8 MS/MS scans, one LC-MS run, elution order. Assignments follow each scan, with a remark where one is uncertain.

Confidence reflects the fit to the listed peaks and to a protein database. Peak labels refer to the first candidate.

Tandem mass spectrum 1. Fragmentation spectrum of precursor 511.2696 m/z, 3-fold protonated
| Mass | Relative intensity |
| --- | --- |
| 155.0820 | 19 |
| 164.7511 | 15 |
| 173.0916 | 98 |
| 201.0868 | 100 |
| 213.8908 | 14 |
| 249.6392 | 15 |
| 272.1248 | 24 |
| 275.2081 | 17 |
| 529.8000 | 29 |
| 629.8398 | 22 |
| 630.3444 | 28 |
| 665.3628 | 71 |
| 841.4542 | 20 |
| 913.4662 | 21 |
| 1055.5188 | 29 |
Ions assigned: 201.0868 [b2] | 173.0916 [a2] | 665.3628 [y12 2+] | 529.8000 [y9 2+] | 630.3444 [y11 2+ 13C] | 272.1248 [b3] | 629.8398 [y11 2+] | 275.2081 [y2]
Putative peptide: AEAAEAANRELEKK via the M+2 peak
Est. probability: 85%
Could also be: n/a
Precursor neutral mass: 1530.787 Da (M+2 peak)

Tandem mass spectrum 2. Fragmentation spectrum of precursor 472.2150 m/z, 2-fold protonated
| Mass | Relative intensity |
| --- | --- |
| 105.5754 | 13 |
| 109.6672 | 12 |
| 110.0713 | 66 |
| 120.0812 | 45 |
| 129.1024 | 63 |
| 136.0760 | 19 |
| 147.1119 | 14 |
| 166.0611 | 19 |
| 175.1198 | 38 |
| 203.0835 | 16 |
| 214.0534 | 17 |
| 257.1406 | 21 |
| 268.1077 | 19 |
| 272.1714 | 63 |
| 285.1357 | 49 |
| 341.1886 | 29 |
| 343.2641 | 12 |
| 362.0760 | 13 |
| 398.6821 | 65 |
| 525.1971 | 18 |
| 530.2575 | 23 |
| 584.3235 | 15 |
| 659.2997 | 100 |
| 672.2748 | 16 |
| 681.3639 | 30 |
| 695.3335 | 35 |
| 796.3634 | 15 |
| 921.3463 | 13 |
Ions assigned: 659.2997 [y5] | 110.0713 [H immonium] | 398.6821 [y6 2+] | 272.1714 [y2] | 285.1357 [b2] | 120.0812 [F immonium] | 175.1198 [y1] | 530.2575 [y4] | 257.1406 [a2] | 525.1971 [int HEEE] | 672.2748 [b5] | 796.3634 [y6]
Putative peptide: FHEEEPR
Est. probability: 99%
Could also be: n/a
Precursor neutral mass: 942.415 Da

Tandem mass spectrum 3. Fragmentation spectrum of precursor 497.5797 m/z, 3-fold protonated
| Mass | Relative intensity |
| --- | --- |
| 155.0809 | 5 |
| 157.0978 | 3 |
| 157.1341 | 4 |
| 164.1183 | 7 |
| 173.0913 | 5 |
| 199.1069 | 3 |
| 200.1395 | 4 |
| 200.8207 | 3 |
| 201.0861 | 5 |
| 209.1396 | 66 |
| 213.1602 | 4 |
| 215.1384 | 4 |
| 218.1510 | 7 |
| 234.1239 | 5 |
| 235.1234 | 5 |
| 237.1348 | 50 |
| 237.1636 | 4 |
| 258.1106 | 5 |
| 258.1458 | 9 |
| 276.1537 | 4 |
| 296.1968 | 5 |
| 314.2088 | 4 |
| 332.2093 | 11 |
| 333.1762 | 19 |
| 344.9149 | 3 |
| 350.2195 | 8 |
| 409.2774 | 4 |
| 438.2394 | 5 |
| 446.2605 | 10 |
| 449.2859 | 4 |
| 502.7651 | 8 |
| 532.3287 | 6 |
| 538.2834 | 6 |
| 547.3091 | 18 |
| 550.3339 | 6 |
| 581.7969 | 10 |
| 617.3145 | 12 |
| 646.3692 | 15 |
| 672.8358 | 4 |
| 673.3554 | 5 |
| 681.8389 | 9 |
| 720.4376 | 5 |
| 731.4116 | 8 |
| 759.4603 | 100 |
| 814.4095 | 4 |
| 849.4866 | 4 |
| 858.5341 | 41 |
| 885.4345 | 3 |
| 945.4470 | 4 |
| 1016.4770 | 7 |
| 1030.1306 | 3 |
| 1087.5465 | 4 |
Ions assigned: 617.3145 [y12 2+] | 581.7969 [y11 2+] | 681.8389 [y13 2+] | 502.7651 [y9 2+] | 218.1510 [y2] | 538.2834 [y10 2+] | 438.2394 [y8 2+] | 258.1106 [b3] | 672.8358 [y13-H2O 2+] | 200.1395 [y2-H2O] | 885.4345 [b9]
Putative peptide: GAEASAELRADAMAK
Est. probability: 90%
Could also be: n/a
Precursor neutral mass: 1489.717 Da

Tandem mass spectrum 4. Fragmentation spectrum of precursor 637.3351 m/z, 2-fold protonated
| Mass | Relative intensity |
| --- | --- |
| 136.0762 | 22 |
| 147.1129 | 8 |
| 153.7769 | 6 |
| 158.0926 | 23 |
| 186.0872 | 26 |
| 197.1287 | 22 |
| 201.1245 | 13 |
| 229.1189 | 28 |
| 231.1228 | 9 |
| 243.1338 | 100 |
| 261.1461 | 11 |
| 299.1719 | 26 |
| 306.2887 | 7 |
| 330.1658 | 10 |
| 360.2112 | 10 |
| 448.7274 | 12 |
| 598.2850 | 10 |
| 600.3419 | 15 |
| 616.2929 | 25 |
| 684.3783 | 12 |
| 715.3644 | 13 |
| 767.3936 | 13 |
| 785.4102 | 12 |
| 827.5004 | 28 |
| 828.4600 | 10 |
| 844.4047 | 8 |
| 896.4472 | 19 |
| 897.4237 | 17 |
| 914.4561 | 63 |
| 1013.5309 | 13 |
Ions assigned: 243.1338 [y2-H2O] | 914.4561 [b8] | 229.1189 [int EV] | 186.0872 [b2] | 299.1719 [b3] | 158.0926 [a2] | 896.4472 [b8-H2O] | 897.4237 [b8-NH3] | 201.1245 [int EV-CO] | 767.3936 [b7-H2O] | 1013.5309 [b9] | 785.4102 [b7] | 448.7274 [b8-H2O 2+] | 684.3783 [b6] | 261.1461 [y2] | 360.2112 [y3] | 330.1658 [int TEV]
Putative peptide: NALKQETEVEL
Est. probability: 99%
Could also be: n/a
Precursor neutral mass: 1272.656 Da

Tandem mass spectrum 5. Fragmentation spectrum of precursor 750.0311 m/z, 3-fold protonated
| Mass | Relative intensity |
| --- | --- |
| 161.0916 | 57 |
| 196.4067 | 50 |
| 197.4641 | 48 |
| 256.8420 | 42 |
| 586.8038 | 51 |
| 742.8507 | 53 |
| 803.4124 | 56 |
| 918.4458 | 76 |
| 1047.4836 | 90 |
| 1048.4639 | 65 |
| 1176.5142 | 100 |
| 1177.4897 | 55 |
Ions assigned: 1176.5142 [y9] | 1047.4836 [y8] | 918.4458 [y7] | 803.4124 [y6]
Putative peptide: TDGKEKEAVLEEDDDLWVR via the M+1 peak
Est. probability: 60%
Could also be: n/a
Precursor neutral mass: 2247.071 Da (M+1 peak)

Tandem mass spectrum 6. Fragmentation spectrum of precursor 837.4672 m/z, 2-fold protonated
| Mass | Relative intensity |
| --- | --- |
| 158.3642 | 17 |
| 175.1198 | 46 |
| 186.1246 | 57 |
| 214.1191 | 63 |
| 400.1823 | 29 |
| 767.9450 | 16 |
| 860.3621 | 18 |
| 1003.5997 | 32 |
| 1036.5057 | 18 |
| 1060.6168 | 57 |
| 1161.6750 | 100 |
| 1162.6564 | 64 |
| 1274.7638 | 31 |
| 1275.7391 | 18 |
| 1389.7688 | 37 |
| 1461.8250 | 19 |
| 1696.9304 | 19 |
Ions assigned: 1161.6750 [y10] | 214.1191 [b2] | 186.1246 [a2] | 1060.6168 [y9] | 175.1198 [y1] | 1389.7688 [y12] | 1003.5997 [y8] | 1274.7638 [y11] | 400.1823 [b4]
Putative peptide: NVADITGPIILQTYR
Est. probability: 99%
Could also be: n/a
Precursor neutral mass: 1672.920 Da

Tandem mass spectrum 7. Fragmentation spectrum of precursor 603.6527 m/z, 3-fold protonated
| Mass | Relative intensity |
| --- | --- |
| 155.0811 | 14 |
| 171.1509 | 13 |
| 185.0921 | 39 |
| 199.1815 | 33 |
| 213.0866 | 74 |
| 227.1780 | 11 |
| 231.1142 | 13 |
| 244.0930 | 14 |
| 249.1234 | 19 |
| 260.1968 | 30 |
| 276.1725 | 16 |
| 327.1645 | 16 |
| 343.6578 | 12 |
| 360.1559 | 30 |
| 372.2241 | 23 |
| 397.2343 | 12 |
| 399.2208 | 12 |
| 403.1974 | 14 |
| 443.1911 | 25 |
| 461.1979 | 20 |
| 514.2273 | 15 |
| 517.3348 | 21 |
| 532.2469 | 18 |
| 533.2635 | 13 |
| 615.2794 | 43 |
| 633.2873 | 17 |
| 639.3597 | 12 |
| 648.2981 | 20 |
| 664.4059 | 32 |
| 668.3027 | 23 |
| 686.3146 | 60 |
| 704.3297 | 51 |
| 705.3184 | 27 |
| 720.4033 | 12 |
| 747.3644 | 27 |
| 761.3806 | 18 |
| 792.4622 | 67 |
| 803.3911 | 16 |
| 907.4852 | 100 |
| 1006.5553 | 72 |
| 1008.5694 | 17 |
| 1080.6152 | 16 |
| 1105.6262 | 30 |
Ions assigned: 907.4852 [y8] | 213.0866 [b2] | 1006.5553 [y9] | 792.4622 [y7] | 686.3146 [b7-H2O] | 704.3297 [b7] | 615.2794 [b6-H2O] | 185.0921 [a2] | 664.4059 [y5] | 1105.6262 [y10] | 260.1968 [y2] | 360.1559 [b3] | 443.1911 [b4-H2O] | 517.3348 [y4] | 461.1979 [b4] | 249.1234 [int FT] | 532.2469 [b5] | 633.2873 [b6] | 276.1725 [int FK] | 803.3911 [b8] | 514.2273 [b5-H2O] | 244.0930 [int DGA] | 231.1142 [int FT-H2O] | 639.3597 [y12 2+]
Putative peptide: PDFTATAVVDGAFKEIK
Est. probability: 99%
Could also be: n/a
Precursor neutral mass: 1807.936 Da

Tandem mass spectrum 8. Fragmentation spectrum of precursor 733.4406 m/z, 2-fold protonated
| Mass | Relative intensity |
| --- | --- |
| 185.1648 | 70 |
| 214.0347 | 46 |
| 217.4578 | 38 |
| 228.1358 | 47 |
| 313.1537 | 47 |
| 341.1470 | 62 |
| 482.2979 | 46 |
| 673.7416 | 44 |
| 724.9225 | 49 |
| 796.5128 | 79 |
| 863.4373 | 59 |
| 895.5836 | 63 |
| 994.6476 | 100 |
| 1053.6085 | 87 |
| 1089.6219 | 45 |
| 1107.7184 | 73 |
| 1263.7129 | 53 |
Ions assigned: 994.6476 [y9] | 1053.6085 [b10] | 796.5128 [y7] | 1107.7184 [y10] | 895.5836 [y8] | 341.1470 [b4-H2O] | 724.9225 [precursor-NH3 2+]
Putative peptide: GDSVIVVLRNPLIA
Est. probability: 90%
Could also be: n/a
Precursor neutral mass: 1464.867 Da

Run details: The sample was taken from Mus musculus. Cleaved with trypsin. These are HCD spectra acquired on Orbitrap Exploris 480.